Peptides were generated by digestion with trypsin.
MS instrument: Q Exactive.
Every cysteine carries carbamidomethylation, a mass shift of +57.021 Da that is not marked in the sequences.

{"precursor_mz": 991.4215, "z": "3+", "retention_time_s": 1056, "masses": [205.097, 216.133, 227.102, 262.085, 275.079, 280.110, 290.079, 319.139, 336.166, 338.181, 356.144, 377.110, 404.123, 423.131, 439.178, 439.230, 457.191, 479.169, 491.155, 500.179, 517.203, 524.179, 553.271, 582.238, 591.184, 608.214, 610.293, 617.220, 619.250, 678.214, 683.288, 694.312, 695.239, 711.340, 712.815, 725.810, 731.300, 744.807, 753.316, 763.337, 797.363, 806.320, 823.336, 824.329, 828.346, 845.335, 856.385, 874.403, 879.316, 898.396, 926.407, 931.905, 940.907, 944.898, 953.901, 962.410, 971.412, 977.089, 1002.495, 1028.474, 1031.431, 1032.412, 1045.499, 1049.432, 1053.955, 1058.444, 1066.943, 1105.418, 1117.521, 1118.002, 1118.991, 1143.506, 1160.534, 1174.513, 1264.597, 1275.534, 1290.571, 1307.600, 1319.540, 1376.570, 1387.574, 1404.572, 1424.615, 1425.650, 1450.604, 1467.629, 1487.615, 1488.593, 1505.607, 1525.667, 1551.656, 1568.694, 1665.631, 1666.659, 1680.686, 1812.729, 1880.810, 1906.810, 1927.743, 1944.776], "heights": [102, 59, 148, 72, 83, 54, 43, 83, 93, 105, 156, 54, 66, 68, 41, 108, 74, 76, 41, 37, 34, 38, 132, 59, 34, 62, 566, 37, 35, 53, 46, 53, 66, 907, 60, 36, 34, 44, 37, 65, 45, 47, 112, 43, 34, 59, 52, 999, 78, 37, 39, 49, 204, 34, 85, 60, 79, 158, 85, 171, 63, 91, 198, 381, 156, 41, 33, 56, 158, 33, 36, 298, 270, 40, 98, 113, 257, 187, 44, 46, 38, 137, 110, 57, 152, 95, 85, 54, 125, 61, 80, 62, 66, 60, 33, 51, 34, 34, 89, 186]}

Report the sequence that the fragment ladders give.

Precursor m/z = 991.4215, charge = 3+, neutral mass = 2971.243 Da.

y series, read from the C-terminus, beginning at water plus a proton (19.018):
y2 338.181: +319.163 = possibly R + Y (order not shown)
y3 439.230: +101.049 = T
y4 553.271: +114.041 = N
y5 610.293: +57.022 = G
y6 711.340: +101.047 = T
y7 874.403: +163.063 = Y
y8 1045.499: +171.096 = K(+43.01)
y9 1160.534: +115.035 = D
y10 1307.600: +147.066 = F
y11 1467.629: +160.029 = C(+57.02)
Remaining mass between the last y ion and MH+: 1504.62 = a gap (residues unknown)

The b ladder begins at 1.007 (a proton) and is read from the N-terminus:
b2 205.097: +204.090 = possibly F + G (order not shown)
b3 319.139: +114.042 = N
b4 479.169: +160.030 = C(+57.02)
b5 608.214: +129.045 = E
b6 695.239: +87.025 = S
b7 823.336: +128.097 = K
b9 1049.432: +226.096 = possibly E + P (order not shown)
b11 1275.534: +226.102 = possibly E + P (order not shown)
b12 1404.572: +129.038 = E
b13 1505.607: +101.035 = T
b14 1665.631: +160.024 = C(+57.02)
b16 1927.743: +262.112 = possibly D + F, or V + Y (order not shown)

Putting the steps together: <204.090>NCESK<226.096><226.102>ETCFDK(+43.01)YTGNT<319.163>. This is not a full sequence.

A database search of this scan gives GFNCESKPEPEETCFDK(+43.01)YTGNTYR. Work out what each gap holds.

The gap of 204.090 is GF, calculated 204.090.
The gap of 226.096 is PE, calculated 226.095.
The gap of 226.102 is PE, calculated 226.095.
The gap of 319.163 is YR, calculated 319.164.
Calculated mass 2971.239 Da; observed 2971.243 Da.

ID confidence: 0.90
Fragment annotation: y(7) 874.403, y(6) 711.340, y(5) 610.293, b(9) 1049.432, y(9)-NH3 1143.506, y(9) 1160.534, y(10)-NH3 1290.571, y(8) 1045.499, y(10) 1307.600, y(8)-NH3 1028.474, internal-EPE 356.144, y(11)-NH3 1450.604, internal-PE 227.102, b(12) 1404.572, y(4) 553.271, b(13) 1505.607, b(11) 1275.534, b(7) 823.336, y(3) 439.230, y(2) 338.181, b(2) 205.097, y(11) 1467.629, b(9)-NH3 1032.412, b(16) 1927.743, y(15)-NH3++ 953.901, b(13)-H2O 1487.615, b(3) 319.139, internal-NC 275.079, y(12)-NH3 1551.656, b(4) 479.169, internal-PEET 457.191, internal-TC 262.085, internal-CFD 423.131, b(6) 695.239, b(14) 1665.631, internal-NCE 404.123, b(9)-H2O 1031.431, b(5) 608.214, y(15)++ 962.410, internal-PEPEE 582.238, internal-SK 216.133, internal-CES 377.110, b(13)-NH3 1488.593, y(6)-NH3 694.312, b(6)-NH3 678.214, y(7)-H2O 856.385, b(15) 1812.729, b(7)-NH3 806.320, internal-PEPEET 683.288, a(12) 1376.570, b(13)-NH3++ 744.807, b(14)-H2O++ 824.329, internal-CE 290.079, internal-NCES 491.155, y(19)-NH3++ 1174.513, internal-TCFD 524.179, internal-PEETC 617.220, b(13)++ 753.316, y(11)-NH3++ 725.810, b(5)-NH3 591.184, y(17)-NH3++ 1066.943, y(13)-NH3 1680.686